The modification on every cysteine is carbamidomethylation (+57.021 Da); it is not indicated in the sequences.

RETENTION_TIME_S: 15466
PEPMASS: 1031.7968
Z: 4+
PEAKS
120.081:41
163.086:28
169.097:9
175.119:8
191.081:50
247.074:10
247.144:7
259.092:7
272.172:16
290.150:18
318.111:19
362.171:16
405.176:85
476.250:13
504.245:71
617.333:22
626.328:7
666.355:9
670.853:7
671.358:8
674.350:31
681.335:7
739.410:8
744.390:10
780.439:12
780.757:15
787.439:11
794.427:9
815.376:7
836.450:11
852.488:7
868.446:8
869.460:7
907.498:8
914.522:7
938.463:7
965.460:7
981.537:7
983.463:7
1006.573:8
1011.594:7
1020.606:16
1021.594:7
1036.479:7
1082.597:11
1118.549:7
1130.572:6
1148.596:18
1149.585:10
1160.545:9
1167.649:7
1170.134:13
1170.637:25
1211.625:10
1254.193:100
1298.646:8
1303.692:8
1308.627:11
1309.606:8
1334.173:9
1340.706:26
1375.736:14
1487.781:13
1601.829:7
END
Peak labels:
y9	1130.572
y11	1340.706
y11^2	670.853
y12	1487.781
y12^2	744.390
y20^2	1170.134
y20^3	780.439
y22^2	1254.193
y22^3	836.450
y23^2	1303.692
y25^2	1375.736
b1	191.081
b2	290.150
b3	405.176
b4	504.245
b5	617.333
b6	674.350
b7	787.439
a1	163.086
a4	476.250
int(PA)	169.097
int(EE)	259.092
int(PACALL)	626.328
immonium F	120.081
y11^2 iso1	671.358
y20^2 iso1	1170.637
Sequences that fit:
1) (carb)-FVDVLGLEEESLGSVPAPACALLLLFPLTAQHENFRK, 90%
Modifications: carbamylation on the N-terminus
Theoretical neutral mass: 4123.1452 Da
Precursor error: +3.1 ppm
Protein: Ubiquitin carboxyl-terminal hydrolase isozyme L1 (UCHL1, P09936)
Taxon: Homo sapiens
Neutral mass: 4123.158 Da

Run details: Species: Homo sapiens. Cleavage enzyme: trypsin. Fragmented using HCD.